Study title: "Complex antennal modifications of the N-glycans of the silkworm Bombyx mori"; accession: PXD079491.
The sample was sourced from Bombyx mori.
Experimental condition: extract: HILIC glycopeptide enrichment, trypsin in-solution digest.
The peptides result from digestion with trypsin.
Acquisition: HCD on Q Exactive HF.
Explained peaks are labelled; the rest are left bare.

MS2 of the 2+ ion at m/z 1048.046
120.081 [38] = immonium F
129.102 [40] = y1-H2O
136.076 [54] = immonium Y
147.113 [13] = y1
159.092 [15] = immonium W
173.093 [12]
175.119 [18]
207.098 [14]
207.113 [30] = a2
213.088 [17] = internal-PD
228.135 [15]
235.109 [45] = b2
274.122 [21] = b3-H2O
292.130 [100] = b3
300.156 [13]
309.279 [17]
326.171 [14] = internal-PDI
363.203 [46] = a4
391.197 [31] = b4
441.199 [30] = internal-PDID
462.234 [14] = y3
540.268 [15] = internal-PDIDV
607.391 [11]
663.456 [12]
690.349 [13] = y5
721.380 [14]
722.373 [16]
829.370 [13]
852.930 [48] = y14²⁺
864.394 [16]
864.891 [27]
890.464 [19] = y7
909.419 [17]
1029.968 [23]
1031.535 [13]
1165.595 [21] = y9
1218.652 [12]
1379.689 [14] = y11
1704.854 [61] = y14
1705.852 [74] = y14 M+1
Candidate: AYGVPDIDVFQTVDLWEK (fairly confident)
Theoretical neutral mass: 2094.0310 Da; Intensity explained: 75%; Cleavages seen: 9 of 17; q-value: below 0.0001